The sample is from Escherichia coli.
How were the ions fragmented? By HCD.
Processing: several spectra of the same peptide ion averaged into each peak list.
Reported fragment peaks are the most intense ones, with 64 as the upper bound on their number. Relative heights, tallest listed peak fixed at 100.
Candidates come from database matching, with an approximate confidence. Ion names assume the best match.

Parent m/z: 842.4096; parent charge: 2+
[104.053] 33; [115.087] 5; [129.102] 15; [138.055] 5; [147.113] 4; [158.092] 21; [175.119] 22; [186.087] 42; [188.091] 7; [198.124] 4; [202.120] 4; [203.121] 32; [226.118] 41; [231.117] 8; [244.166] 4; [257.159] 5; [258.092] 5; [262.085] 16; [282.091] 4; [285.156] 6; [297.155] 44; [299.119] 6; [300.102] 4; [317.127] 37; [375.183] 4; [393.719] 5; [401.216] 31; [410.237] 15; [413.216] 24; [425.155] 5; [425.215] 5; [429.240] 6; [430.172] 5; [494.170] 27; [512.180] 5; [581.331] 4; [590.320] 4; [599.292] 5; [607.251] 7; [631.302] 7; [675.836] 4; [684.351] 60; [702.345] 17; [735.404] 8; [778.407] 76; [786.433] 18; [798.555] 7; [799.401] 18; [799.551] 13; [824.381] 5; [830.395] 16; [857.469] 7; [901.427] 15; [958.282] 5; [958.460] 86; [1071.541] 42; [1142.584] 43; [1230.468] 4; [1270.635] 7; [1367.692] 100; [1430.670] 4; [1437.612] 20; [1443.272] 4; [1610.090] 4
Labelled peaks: 175.119 = y1 +R; 401.216 = y3 +PE; 631.302 = y5 +TE; 702.345 = y6 +A; 830.395 = y7 +Q; 901.427 = y8 +A; 958.460 = y9 +G; 1071.541 = y10 +L; 1142.584 = y11 +A; 1270.635 = y12 +Q; 1367.692 = y13 +P; 684.351 = y13^2+; 186.087 = b2 +NA; 317.127 = b3 +M; 675.836 = y13-NH3^2+; 299.119 = b3-H2O; 300.102 = b3-NH3; 158.092 = a2; 198.124 = PQ-CO internal; 226.118 = PQ internal; 297.155 = PQA internal; 410.237 = PQAL internal; 104.053 = immonium M
Candidate sequences:
- NAMPQALGAQATEPER - 99%
Calculated mass: 1682.8046 Da
Matched intensity: 62%
Source protein: Pyruvate dehydrogenase [ubiquinone] (poxB, P07003)
Protein positions: 410-425
Species: Escherichia coli
Order taken from the database: N1-A2, T12-E13, P14-E15